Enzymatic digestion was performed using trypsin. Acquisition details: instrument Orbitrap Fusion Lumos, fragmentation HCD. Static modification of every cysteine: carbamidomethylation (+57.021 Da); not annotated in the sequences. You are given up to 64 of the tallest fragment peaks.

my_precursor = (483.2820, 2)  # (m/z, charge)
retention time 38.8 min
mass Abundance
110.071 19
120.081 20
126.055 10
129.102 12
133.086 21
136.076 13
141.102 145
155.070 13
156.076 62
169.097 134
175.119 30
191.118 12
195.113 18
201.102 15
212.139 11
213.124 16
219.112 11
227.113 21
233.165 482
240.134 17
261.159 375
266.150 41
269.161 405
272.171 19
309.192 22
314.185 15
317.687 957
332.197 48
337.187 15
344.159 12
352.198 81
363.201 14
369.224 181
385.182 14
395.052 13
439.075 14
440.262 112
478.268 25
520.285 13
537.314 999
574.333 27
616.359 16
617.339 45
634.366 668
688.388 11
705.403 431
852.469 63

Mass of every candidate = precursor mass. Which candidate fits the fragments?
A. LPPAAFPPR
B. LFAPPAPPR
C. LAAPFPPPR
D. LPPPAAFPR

Selected: B, LFAPPAPPR. Count of matched b and y ions: 4 for A, 12 for B, 4 for C and 3 for D.

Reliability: very high
Peak annotations: 175.119 y1, 272.171 y2, 369.224 y3, 440.262 y4, 537.314 y5, 269.161 y5^2, 634.366 y6, 317.687 y6^2, 705.403 y7, 852.469 y8, 261.159 b2, 332.197 b3, 352.198 y3-NH3, 520.285 y5-NH3, 617.339 y6-NH3, 314.185 b3-H2O, 233.165 a2, 141.102 int AP-CO, 169.097 int AP, 191.118 int FA-CO, 195.113 int PP, 219.112 int FA, 266.150 int APP, 337.187 int APPA, 363.201 int PPAP, 120.081 immonium F